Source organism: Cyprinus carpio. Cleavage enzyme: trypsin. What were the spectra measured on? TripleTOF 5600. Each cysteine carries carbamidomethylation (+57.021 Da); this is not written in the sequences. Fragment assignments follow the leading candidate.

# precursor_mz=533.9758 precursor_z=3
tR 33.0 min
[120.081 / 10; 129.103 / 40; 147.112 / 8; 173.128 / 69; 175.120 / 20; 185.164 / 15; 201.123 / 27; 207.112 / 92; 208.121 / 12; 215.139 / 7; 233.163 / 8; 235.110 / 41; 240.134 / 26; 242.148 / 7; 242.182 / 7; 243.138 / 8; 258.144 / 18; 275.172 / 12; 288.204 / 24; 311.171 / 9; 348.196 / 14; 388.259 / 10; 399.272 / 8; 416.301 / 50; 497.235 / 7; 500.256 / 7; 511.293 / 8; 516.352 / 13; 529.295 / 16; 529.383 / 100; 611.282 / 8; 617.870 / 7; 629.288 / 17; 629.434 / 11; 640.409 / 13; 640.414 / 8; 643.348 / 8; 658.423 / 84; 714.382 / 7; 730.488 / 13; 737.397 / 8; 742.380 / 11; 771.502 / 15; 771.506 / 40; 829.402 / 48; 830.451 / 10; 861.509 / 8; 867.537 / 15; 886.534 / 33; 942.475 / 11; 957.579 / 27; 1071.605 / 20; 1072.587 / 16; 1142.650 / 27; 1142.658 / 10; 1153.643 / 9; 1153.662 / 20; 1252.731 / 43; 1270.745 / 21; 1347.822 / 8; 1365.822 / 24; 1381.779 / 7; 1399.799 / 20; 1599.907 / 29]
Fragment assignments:
m/z 175.12: y1
m/z 288.20: y2
m/z 416.30: y3
m/z 529.38: y4
m/z 658.42: y5
m/z 771.51: y6
m/z 886.53: y7
m/z 957.58: y8
m/z 1071.61: y9
m/z 1142.65: y10
m/z 1270.75: y11
m/z 1399.80: y12
m/z 201.12: b2
m/z 529.30: b5
m/z 643.35: b6
m/z 714.38: b7
m/z 829.40: b8
m/z 942.48: b9
m/z 399.27: y3-NH3
m/z 640.41: y5-H2O
m/z 1252.73: y11-H2O
m/z 1381.78: y12-H2O
m/z 511.29: b5-H2O
m/z 173.13: a2
m/z 1599.91: precursor
m/z 240.13: EK-H2O internal
m/z 258.14: EK internal
ID: SLEKANADLELKIR
Est. probability: 0.99
Molecular formula: C69H122N20O23
Monoisotopic mass: 1598.8992 Da
Precursor error: +4.0 ppm
Cleavages seen: 12 of 13
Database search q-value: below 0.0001
Measured neutral mass: 1598.906 Da
Order not shown by the fragments: S1-L2